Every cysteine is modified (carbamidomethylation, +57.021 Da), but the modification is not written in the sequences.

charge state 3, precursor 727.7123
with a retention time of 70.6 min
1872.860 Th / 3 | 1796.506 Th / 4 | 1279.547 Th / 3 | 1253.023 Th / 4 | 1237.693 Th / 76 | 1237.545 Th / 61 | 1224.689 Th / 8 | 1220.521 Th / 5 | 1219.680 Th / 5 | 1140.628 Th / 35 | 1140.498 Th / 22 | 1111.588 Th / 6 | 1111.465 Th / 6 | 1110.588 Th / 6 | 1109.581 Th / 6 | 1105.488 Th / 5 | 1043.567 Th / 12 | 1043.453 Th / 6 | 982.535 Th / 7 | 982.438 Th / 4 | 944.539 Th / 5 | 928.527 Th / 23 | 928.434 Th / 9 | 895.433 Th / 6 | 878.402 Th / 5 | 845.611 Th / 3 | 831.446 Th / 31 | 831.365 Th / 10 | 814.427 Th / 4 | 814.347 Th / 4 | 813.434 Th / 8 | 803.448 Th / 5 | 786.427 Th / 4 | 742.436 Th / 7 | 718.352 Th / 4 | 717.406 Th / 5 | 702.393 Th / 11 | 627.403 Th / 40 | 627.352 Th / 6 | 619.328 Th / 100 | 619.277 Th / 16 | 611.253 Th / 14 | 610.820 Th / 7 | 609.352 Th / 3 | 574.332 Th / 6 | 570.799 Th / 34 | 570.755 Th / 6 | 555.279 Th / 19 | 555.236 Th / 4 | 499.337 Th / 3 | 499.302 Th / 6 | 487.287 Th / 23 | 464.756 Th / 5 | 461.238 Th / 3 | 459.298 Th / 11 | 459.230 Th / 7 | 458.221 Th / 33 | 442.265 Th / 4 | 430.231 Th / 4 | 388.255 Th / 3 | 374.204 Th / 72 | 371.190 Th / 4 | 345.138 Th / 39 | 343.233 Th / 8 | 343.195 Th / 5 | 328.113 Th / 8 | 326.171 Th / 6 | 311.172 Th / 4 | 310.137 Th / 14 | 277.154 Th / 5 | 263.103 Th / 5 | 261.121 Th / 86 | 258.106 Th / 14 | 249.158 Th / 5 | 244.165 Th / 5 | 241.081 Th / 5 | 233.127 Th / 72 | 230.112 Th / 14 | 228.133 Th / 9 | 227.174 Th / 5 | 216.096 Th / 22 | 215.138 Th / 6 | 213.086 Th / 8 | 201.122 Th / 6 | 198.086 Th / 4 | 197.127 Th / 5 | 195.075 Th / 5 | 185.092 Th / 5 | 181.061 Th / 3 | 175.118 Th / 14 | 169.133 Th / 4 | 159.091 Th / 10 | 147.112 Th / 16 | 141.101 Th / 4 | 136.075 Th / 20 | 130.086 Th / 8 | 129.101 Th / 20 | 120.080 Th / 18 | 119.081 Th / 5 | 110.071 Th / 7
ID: PYLLSQEIPPDWDQRPVK [almost certain, 99%]
Modifications: none
Formula: C101H153N25O29
Monoisotopic mass: 2180.1266 Da
Share of listed intensity explained: 41%
Backbone bonds with an ion: 12 of 17
Measured neutral mass: 2180.115 Da
Residues the ladder does not order: P1-Y2, E7-I8, P10-D11, W12-D13, P16-V17
Ion assignments:
| m/z | ion |
|---|---|
| 129.101 | y1-H2O |
| 130.086 | y1-NH3 |
| 136.075 | immonium Y |
| 147.112 | y1 |
| 159.091 | immonium W |
| 233.127 | a2 |
| 261.121 | b2 |
| 343.233 | y3 |
| 374.204 | b3 |
| 442.265 | internal-LLSQ |
| 459.298 | a4 |
| 464.756 | y7++ |
| 487.287 | b4 |
| 499.337 | y4 |
| 570.799 | y9++ |
| 574.332 | b5 |
| 611.253 | internal-PPDWD |
| 619.328 | y10++ |
| 627.403 | y5 |
| 702.393 | b6 |

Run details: Organism of origin: Homo sapiens. The sample: clinical group: histologically normal; time: adult; material: pancreas; extract: SDS-PAGE gel protein fractionation; method: gel fractionation, LTQ Orbitrap Elite; fraction: 12. The peptides result from digestion with trypsin. Fragmentation type: HCD.